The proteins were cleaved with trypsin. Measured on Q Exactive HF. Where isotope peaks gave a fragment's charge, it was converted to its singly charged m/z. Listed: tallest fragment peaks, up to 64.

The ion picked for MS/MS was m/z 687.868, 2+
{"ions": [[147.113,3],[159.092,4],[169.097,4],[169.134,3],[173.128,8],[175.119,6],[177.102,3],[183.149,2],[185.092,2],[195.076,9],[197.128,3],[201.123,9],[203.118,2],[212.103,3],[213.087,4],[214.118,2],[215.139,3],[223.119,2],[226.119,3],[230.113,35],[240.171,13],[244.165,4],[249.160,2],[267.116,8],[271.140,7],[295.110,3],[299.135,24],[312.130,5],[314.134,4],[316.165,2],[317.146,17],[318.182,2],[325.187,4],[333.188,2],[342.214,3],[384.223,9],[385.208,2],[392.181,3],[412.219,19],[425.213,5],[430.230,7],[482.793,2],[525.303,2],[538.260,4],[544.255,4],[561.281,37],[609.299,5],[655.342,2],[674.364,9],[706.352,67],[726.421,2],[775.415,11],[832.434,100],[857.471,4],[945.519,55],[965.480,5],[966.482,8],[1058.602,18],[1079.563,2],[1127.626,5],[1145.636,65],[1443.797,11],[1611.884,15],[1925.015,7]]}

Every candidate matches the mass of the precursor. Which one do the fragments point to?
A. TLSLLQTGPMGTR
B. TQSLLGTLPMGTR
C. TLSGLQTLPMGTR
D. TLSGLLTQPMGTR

Answer: B (TQSLLGTLPMGTR). For the b and y ions, the match counts are 4 for A, 12 for B, 6 for C and 4 for D.

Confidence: 0.90
Fragment assignments:
mz,ion
173.128,int. SL-CO
175.119,y1
197.128,int. TL-H2O
201.123,int. SL
212.103,b2-H2O
213.087,b2-NH3
215.139,int. TL
230.113,b2
299.135,b3-H2O
316.165,y3-NH3
317.146,b3
333.188,y3
412.219,b4-H2O
430.230,b4
525.303,b5-H2O
544.255,y5-NH3
561.281,y5
674.364,y6
775.415,y7
832.434,y8
945.519,y9
1058.602,y10
1127.626,y11-H2O
1145.636,y11